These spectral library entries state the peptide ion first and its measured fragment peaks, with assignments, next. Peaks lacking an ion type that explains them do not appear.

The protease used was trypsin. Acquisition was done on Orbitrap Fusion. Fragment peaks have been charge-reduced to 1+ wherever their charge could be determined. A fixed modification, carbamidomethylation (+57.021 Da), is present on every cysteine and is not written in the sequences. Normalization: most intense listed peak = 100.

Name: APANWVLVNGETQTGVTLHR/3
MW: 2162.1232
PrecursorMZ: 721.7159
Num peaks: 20
101.071 47 Q immonium
102.055 71 E immonium
110.072 34 H immonium
141.102 25 a2+
159.092 23 W immonium
169.097 27 b2+
175.119 43 y1+
240.134 27 b3+
283.140 20 internal-PAN
312.178 16 y2+
354.180 12 b4+
425.260 11 y3+
526.309 38 y4+
540.255 12 b5+
639.321 19 b6+
681.375 11 internal-PANWVL
682.399 100 y6+
752.403 16 b7+
911.502 32 y8+
1012.545 13 y9+
Match confidence: 99%